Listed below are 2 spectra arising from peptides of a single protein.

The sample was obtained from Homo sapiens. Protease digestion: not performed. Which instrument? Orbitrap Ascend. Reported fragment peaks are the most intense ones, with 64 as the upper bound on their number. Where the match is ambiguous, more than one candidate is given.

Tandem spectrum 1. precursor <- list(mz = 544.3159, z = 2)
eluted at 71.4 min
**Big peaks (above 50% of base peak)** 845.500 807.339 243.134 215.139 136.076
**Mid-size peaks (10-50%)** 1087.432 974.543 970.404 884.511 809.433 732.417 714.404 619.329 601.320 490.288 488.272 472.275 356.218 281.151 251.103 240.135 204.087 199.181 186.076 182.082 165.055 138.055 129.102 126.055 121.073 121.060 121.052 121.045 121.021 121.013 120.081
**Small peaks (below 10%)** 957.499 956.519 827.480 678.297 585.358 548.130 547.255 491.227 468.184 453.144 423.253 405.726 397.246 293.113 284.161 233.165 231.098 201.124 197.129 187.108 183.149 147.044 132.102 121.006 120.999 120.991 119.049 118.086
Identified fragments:
132.10  y1 +I
490.29  y4 +KTE
619.33  y5 +E
732.42  y6 +I
845.50  y7 +I
423.25  y7++
974.54  y8 +E
243.13  b2 +IE
356.22  b3 +I
827.48  b7
472.28  y4-H2O
601.32  y5-H2O
714.40  y6-H2O
215.14  a2
Proposed peptides:
* IEIIEKTEI [very strong]
Likely interfering peptide: KEASMMEYV, charge 2, m/z 544.24; its peaks: y1 118.09, y2 281.15, b5 547.26, b6 678.30, b7 807.34, b8 970.40

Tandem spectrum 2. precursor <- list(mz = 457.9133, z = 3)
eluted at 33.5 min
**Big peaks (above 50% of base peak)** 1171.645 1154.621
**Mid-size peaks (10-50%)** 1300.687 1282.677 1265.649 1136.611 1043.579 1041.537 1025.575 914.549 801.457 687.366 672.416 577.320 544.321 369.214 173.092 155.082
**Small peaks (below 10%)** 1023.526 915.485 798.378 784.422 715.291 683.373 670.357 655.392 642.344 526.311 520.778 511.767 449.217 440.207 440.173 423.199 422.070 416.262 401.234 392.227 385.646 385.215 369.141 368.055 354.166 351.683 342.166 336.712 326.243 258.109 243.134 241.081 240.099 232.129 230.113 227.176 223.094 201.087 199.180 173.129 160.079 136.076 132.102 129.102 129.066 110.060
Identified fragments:
132.10  y1 +L
416.26  y3 +RQ
544.32  y4 +Q
672.42  y5 +K
336.71  y5++
801.46  y6 +E
401.23  y6++
914.55  y7 +L
1043.58  y8 +E
1171.65  y9 +Q
1300.69  y10 +E
201.09  b2 +AE
243.13  y2-NH3
526.31  y4-H2O
655.39  y5-NH3
392.23  y6-H2O++
1025.58  y8-H2O
1154.62  y9-NH3
577.32  y9-H2O++
1282.68  y10-H2O
173.09  a2
230.11  internal-EQ-CO
240.10  internal-EQ-H2O
258.11  internal-EQ
Proposed peptides:
* AEQELEKQRQL [very strong]
Likely interfering peptide: MTDKAPPGV, charge 2, m/z 458.23; its peaks: y4 369.21, y7 683.37, y8 784.42, b8 798.38

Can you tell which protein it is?
Plectin (PLEC, Q15149).